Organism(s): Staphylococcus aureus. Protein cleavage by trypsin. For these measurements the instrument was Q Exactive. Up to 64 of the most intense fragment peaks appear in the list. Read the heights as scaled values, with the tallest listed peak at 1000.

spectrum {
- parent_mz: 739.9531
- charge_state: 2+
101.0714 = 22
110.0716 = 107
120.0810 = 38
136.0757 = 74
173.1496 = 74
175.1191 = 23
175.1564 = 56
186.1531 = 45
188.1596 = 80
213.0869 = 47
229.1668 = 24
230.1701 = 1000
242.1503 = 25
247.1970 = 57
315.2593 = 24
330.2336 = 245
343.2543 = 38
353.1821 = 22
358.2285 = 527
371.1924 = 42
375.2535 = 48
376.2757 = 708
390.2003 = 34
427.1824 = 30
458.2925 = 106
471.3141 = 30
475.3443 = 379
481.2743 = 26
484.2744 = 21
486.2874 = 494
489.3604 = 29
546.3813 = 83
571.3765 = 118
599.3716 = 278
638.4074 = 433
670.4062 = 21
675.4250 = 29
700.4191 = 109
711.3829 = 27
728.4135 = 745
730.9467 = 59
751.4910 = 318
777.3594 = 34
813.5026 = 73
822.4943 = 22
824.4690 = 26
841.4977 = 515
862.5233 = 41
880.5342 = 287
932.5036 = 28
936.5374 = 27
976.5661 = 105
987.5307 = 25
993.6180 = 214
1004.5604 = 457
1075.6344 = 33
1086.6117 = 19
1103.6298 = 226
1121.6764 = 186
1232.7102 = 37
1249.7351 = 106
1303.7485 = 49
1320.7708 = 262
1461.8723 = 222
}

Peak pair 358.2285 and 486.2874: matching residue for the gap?
A difference of 128.0589 is observed; it matches glutamine (Q), residue mass 128.0586.

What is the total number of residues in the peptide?
Residue count: 8.

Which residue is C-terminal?
Lysine, K.

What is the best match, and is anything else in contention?
[TMT6plex]-QQLELYVK[TMT6plex] (0.99)

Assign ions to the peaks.
y1	376.28
y2	475.34
y3	638.41
y4	751.49
y5	880.53
y6	993.62
y7	1121.68
b1	358.23
b2	486.29
b3	599.37
b4	728.41
b5	841.50
b6	1004.56
b7	1103.63
y5-H2O	862.52
b4-NH3	711.38
b5-NH3	824.47
b6-NH3	987.53
b7-NH3	1086.61
a1	330.23
a2	458.29
a3	571.38
a4	700.42
a5	813.50
a6	976.57
a7	1075.63
parent-H2O++	730.95
internal QL	242.15
internal QLE-H2O	353.18
internal QLE	371.19
internal QLEL	484.27
imm(Q)	101.07
imm(Y)	136.08
whole tag	230.17

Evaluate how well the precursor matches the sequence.
Using the theoretical m/z of 739.9528, one obtains an error of +0.4 ppm.

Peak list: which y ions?
y1, y2, y3, y4, y5, y6 and y7.

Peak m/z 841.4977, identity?
The ion at m/z 841.4977 is b5, corresponding to the first 5 residues (QQLEL), charge 1+.

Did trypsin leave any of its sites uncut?
Count: 0.